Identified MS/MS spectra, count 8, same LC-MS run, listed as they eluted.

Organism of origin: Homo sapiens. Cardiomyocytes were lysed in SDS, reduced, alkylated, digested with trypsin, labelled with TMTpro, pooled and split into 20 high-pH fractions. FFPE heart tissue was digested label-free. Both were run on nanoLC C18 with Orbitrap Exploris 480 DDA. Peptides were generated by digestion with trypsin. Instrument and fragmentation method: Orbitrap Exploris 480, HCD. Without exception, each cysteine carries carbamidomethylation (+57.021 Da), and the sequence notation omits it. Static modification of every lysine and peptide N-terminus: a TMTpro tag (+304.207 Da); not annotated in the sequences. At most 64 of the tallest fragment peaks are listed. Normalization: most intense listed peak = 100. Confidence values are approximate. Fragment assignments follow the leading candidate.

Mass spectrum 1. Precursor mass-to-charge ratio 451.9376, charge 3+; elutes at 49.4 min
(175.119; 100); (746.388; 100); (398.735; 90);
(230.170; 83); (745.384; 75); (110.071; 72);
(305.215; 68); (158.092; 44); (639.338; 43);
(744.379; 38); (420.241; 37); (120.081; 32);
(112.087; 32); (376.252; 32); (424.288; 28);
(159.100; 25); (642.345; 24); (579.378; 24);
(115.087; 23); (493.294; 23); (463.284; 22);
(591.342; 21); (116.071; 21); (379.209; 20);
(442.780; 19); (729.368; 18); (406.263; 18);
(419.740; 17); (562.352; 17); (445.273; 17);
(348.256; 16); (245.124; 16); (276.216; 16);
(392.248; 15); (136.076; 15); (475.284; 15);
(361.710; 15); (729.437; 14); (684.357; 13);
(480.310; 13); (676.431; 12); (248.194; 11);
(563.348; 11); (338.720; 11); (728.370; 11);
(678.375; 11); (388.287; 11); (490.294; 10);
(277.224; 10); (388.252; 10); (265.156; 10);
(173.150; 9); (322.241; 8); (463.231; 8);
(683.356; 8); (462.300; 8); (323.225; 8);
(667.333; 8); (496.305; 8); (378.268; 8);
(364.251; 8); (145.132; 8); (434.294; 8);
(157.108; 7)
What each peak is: 579.38 [y(2)], 676.43 [y(3)], 338.72 [y(3)^2], 376.25 [b(1)], 463.28 [b(2)], 591.34 [b(3)], 678.38 [b(4)], 434.29 [y(1)-17], 562.35 [y(2)-17], 445.27 [b(2)-18], 348.26 [a(1)], 563.35 [a(3)], 305.22 [tag ion]
Best candidate: ASQSPQK
Probability correct: 90%
Runners-up: nothing close
Elemental formula: C46[13C]14H102N12[15N]4O18
Species: Homo sapiens

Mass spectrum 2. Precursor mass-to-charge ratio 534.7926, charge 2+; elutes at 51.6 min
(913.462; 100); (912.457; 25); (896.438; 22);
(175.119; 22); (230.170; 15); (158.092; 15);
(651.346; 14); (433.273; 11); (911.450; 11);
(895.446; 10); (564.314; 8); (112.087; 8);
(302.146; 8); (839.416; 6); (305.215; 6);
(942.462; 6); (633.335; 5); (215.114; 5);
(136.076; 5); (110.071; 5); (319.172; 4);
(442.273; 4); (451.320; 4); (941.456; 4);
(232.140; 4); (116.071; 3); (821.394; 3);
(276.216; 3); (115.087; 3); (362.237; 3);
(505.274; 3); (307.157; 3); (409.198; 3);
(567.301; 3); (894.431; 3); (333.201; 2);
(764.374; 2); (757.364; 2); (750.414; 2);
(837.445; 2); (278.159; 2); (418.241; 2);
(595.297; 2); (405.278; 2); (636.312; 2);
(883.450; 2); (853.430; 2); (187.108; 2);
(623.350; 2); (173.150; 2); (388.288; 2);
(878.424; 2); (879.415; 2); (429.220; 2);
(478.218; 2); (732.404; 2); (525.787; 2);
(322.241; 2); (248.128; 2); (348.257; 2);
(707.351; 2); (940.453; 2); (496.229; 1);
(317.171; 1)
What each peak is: 175.12 [y(1)], 232.14 [y(2)], 319.17 [y(3)], 418.24 [y(4)], 505.27 [y(5)], 636.31 [y(6)], 707.35 [y(7)], 362.24 [b(1)], 433.27 [b(2)], 564.31 [b(3)], 651.35 [b(4)], 750.41 [b(5)], 837.45 [b(6)], 158.09 [y(1)-17], 215.11 [y(2)-17], 302.15 [y(3)-17], 633.34 [b(4)-18], 732.40 [b(5)-18], 405.28 [a(2)], 623.35 [a(4)], 525.79 [precursor-18^2], 112.09 [immonium R-17], 305.22 [tag ion]
Best candidate: GAMSVSGR
Probability correct: 99%
Runners-up: nothing close
Elemental formula: C37[13C]7H78N12[15N]2O14S
Species: Homo sapiens

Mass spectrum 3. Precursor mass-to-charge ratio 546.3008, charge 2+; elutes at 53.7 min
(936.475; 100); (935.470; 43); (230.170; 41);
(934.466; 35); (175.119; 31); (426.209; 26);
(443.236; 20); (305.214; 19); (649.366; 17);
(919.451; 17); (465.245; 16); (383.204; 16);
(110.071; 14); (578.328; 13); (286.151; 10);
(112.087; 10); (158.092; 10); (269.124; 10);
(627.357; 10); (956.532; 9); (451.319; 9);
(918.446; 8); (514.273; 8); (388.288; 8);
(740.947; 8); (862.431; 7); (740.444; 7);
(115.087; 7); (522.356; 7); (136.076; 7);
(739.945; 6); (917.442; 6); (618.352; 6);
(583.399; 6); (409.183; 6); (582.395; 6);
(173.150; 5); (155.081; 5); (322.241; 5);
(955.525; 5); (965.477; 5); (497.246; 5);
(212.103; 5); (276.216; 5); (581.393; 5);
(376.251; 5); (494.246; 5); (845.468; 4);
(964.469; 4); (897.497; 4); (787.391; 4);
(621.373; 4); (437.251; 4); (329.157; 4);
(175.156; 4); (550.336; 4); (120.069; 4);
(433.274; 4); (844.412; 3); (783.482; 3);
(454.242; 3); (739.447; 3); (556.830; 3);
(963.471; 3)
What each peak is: 175.12 [y(1)], 443.24 [y(5)], 514.27 [y(6)], 627.36 [y(7)], 465.25 [b(1)], 578.33 [b(2)], 649.37 [b(3)], 158.09 [y(1)-17], 329.16 [y(4)-17], 426.21 [y(5)-17], 497.25 [y(6)-17], 437.25 [a(1)], 550.34 [a(2)], 621.37 [a(3)], 212.10 [internal-PGG], 269.12 [internal-PGGG], 112.09 [immonium R-17], 305.21 [tag ion]
Best candidate: CLAPGGGR
Probability correct: 98%
Runners-up: nothing close
Elemental formula: C39[13C]7H79N13[15N]2O13S
Species: Homo sapiens

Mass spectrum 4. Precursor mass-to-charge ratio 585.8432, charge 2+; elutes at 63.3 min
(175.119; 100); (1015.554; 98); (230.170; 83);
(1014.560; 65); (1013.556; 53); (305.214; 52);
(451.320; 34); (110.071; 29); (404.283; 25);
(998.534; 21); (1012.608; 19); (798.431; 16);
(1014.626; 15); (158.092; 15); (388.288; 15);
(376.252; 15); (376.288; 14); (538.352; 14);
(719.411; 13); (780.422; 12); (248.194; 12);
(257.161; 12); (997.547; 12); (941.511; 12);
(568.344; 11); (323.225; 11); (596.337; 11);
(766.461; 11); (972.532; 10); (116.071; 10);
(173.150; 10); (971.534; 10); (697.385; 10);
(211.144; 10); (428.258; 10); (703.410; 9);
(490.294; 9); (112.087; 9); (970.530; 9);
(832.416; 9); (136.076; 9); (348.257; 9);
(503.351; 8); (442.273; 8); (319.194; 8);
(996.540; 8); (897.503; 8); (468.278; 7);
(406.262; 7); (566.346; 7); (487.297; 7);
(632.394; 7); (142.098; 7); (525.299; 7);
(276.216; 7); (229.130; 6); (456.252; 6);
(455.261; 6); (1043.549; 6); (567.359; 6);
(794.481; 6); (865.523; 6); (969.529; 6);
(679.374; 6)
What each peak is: 175.12 [y(1)], 703.41 [y(7)], 468.28 [b(1)], 525.30 [b(2)], 596.34 [b(3)], 697.39 [b(4)], 798.43 [b(5)], 897.50 [b(6)], 158.09 [y(1)-17], 257.16 [y(2)-17], 679.37 [b(4)-18], 780.42 [b(5)-18], 568.34 [a(3)], 112.09 [immonium R-17], 136.08 [immonium Y], 305.21 [tag ion]
Best candidate: YGATTVVR
Probability correct: 99%
Runners-up: nothing close
Elemental formula: C46[13C]7H88N12[15N]2O15
Species: Homo sapiens

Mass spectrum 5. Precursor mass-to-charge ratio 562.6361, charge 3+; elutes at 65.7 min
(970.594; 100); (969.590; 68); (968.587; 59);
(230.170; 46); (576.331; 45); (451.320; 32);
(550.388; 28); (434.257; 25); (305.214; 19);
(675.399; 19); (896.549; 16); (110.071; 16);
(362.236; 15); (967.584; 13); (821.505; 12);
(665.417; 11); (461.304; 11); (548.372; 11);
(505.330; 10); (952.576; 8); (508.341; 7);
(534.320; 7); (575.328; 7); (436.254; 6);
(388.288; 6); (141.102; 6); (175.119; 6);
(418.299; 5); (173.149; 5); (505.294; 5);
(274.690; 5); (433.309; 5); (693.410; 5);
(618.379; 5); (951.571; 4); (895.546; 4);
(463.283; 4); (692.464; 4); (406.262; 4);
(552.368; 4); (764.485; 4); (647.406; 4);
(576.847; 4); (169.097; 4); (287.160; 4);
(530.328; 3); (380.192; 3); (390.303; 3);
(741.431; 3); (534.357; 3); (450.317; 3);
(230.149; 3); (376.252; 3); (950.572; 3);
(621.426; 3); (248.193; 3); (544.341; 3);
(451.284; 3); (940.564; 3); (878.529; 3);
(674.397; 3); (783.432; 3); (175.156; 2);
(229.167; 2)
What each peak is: 451.32 [y(1)], 552.37 [y(2)], 436.25 [b(1)], 287.16 [b(2)^2], 380.19 [b(4)^2], 433.31 [y(1)-18], 534.36 [y(2)-18], 110.07 [immonium H], 305.21 [tag ion]
Best candidate: MHADNNFTK
Probability correct: 90%
Runners-up: nothing close
Elemental formula: C61[13C]14H118N16[15N]4O21S
Species: Homo sapiens

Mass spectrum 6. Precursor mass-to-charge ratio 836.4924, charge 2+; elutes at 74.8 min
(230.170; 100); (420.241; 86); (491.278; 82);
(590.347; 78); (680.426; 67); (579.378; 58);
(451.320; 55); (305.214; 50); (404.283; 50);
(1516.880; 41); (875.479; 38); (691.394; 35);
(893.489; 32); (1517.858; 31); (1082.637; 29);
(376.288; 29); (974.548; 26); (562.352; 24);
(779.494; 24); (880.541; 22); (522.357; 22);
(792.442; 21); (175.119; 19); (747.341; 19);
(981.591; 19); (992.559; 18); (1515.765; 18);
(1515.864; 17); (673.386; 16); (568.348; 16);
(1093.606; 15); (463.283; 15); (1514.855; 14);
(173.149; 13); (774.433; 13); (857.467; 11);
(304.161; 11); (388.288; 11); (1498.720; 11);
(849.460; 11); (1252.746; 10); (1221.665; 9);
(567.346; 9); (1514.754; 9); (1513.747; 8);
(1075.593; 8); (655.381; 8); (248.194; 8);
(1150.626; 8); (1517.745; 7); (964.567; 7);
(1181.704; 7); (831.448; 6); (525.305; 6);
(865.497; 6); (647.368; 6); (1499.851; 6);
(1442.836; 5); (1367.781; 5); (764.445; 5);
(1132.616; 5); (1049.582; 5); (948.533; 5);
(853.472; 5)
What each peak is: 451.32 [y(1)], 522.36 [y(2)], 579.38 [y(3)], 680.43 [y(4)], 779.49 [y(5)], 880.54 [y(6)], 981.59 [y(7)], 1082.64 [y(8)], 1181.70 [y(9)], 1252.75 [y(10)], 420.24 [b(1)], 491.28 [b(2)], 590.35 [b(3)], 691.39 [b(4)], 792.44 [b(5)], 893.49 [b(6)], 992.56 [b(7)], 1093.61 [b(8)], 1150.63 [b(9)], 1221.67 [b(10)], 964.57 [y(7)-17], 673.39 [b(4)-18], 774.43 [b(5)-18], 875.48 [b(6)-18], 974.55 [b(7)-18], 1075.59 [b(8)-18], 1132.62 [b(9)-18], 463.28 [a(2)], 562.35 [a(3)], 764.45 [a(5)], 865.50 [a(6)], 305.21 [tag ion]
Best candidate: DAVTTTVTGAK
Probability correct: 99%
Runners-up: nothing close
Elemental formula: C60[13C]14H128N14[15N]4O24
Species: Homo sapiens

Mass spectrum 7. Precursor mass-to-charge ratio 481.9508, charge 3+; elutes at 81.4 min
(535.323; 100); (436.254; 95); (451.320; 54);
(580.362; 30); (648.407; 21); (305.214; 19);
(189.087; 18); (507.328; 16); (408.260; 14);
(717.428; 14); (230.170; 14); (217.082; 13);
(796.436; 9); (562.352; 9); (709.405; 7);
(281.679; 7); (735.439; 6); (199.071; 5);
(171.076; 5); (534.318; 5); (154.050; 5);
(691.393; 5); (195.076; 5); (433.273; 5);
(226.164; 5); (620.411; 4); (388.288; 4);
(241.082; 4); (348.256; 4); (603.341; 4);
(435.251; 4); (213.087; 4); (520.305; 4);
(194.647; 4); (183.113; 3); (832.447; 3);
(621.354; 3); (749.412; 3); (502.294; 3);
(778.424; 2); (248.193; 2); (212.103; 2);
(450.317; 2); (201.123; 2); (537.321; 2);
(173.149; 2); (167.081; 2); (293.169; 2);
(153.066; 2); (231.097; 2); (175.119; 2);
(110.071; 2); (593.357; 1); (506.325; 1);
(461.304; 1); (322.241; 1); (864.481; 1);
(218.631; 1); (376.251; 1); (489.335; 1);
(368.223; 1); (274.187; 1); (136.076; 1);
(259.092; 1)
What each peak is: 451.32 [y(1)], 226.16 [y(1)^2], 580.36 [y(2)], 709.41 [y(3)], 796.44 [y(4)], 436.25 [b(1)], 535.32 [b(2)], 648.41 [b(3)], 735.44 [b(4)], 864.48 [b(5)], 562.35 [y(2)-18], 281.68 [y(2)-18^2], 691.39 [y(3)-18], 778.42 [y(4)-18], 717.43 [b(4)-18], 408.26 [a(1)], 507.33 [a(2)], 620.41 [a(3)], 183.11 [internal-IS-18], 189.09 [internal-SE-28], 199.07 [internal-SE-18], 201.12 [internal-IS], 217.08 [internal-SE], 231.10 [internal-EE-28], 241.08 [internal-EE-18], 259.09 [internal-EE], 305.21 [tag ion]
Best candidate: MVISEEK
Probability correct: 99%
Runners-up: nothing close
Elemental formula: C51[13C]14H112N10[15N]4O19S
Species: Homo sapiens

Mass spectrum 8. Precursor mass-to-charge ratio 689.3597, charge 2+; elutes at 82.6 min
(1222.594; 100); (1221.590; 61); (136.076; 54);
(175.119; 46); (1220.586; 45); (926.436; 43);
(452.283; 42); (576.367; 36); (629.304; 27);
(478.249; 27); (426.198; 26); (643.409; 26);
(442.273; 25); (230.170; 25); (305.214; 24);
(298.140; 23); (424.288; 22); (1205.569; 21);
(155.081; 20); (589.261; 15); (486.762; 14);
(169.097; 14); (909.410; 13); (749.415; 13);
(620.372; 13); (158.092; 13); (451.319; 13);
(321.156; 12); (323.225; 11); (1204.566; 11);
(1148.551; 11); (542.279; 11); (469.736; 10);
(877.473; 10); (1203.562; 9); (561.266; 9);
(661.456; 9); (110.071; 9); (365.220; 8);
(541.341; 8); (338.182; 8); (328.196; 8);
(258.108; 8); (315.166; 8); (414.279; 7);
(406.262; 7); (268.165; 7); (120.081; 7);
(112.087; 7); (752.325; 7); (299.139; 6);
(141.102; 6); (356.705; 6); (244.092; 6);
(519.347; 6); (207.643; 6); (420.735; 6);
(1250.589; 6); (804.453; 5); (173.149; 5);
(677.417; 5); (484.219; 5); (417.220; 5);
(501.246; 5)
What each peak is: 175.12 [y(1)], 338.18 [y(2)], 501.25 [y(3)], 629.30 [y(4)], 926.44 [y(7)], 452.28 [b(1)], 620.37 [b(3)], 749.42 [b(4)], 877.47 [b(5)], 158.09 [y(1)-17], 321.16 [y(2)-17], 484.22 [y(3)-17], 909.41 [y(7)-17], 424.29 [a(1)], 298.14 [internal-PAE], 426.20 [internal-PAEQ], 589.26 [internal-PAEQY], 752.33 [internal-PAEQYY], 112.09 [immonium R-17], 120.08 [immonium F], 136.08 [immonium Y], 305.21 [tag ion]
Best candidate: FPAEQYYR
Probability correct: 99%
Runners-up: nothing close
Elemental formula: C59[13C]7H93N13[15N]2O17
Species: Homo sapiens